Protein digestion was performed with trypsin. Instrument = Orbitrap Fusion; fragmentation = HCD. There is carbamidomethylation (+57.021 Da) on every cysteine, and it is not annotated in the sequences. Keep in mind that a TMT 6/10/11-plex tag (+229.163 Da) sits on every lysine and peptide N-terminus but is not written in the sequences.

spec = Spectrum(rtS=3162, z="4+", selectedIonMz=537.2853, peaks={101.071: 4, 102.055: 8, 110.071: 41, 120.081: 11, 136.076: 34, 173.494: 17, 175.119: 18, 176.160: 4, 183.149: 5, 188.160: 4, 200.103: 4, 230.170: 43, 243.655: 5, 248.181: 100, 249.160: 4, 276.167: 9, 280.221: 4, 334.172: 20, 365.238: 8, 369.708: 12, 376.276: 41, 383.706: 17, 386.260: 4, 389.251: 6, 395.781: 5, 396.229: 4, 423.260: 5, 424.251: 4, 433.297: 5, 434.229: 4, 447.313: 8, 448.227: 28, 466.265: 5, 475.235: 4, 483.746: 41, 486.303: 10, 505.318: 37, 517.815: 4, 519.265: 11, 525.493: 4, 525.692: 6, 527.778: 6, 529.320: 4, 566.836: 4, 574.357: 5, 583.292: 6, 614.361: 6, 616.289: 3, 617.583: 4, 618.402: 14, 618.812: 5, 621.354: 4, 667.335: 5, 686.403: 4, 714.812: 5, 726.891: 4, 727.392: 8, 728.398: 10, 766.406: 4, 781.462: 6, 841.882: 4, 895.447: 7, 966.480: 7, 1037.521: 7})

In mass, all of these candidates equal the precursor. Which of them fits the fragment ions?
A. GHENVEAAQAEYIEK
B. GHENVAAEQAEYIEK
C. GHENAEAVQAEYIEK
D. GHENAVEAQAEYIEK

A, i.e. GHENVEAAQAEYIEK. Matches among the b and y ions: 17 for A, 13 for B, 11 for C and 13 for D.

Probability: 99%
Matched peaks: 376.28 (y1) | 505.32 (y2) | 618.40 (y3) | 781.46 (y4) | 424.25 (b2) | 667.34 (b4) | 334.17 (b4^2+) | 766.41 (b5) | 383.71 (b5^2+) | 895.45 (b6) | 448.23 (b6^2+) | 966.48 (b7) | 483.75 (b7^2+) | 1037.52 (b8) | 519.27 (b8^2+) | 583.29 (b9^2+) | 618.81 (b10^2+) | 475.24 (b7-NH3^2+) | 200.10 (int(AQ)) | 101.07 (imm(Q)) | 102.06 (imm(E)) | 110.07 (imm(H)) | 136.08 (imm(Y)) | 230.17 (cleaved tag)